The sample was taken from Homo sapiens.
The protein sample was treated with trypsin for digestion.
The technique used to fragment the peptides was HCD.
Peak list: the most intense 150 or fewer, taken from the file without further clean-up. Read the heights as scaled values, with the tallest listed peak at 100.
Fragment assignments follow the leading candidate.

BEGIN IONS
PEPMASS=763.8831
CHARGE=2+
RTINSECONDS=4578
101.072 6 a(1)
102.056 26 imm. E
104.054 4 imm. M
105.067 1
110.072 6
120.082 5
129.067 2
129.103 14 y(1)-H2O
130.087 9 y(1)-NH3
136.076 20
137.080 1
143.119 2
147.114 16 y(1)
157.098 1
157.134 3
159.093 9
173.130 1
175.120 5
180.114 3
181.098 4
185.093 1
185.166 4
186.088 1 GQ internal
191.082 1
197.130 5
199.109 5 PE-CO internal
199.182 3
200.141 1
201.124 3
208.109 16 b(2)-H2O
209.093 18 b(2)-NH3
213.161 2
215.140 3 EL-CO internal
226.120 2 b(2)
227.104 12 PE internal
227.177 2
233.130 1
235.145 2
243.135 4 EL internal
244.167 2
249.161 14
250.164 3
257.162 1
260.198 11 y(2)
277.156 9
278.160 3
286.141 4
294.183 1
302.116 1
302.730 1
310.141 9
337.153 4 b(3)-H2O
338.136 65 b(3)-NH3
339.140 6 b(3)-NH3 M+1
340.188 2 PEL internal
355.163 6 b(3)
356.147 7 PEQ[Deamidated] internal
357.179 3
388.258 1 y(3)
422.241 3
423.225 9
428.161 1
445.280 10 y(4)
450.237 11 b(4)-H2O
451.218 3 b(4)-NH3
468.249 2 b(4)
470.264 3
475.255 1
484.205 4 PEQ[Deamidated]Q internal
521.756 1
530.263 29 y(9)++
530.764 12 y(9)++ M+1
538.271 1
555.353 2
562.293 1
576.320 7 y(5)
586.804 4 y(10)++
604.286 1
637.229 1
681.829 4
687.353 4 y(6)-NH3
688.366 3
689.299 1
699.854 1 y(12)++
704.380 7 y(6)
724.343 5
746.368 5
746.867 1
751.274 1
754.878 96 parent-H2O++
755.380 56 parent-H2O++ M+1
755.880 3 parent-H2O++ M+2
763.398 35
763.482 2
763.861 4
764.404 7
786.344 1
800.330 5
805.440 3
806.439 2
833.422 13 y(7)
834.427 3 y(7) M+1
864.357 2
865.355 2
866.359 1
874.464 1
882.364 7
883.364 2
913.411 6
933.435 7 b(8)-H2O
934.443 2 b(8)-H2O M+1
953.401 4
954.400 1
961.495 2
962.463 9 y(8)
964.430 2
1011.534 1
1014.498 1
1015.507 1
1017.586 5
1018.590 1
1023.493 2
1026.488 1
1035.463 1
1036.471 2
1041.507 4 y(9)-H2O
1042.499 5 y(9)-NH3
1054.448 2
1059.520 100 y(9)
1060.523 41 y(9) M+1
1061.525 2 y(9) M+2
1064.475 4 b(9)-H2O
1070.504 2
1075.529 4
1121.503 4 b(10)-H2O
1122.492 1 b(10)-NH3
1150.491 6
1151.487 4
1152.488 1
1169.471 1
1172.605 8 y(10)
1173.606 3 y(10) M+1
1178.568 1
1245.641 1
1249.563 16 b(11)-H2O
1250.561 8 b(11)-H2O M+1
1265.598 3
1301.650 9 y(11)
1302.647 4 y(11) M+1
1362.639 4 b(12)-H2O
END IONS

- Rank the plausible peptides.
  QPELPEQ[Deamidated]QMGQLK 98%

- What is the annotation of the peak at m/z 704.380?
  The m/z 704.380 peak is y(6), meaning the last 6 residues (QMGQLK), charge 1+.

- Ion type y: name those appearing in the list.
  y1, y2, y3, y4, y5, y6, y7, y8, y9, y10, y11 and y12.

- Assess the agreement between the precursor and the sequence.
  The mass error is +4.6 ppm, as the calculated m/z is 763.8796.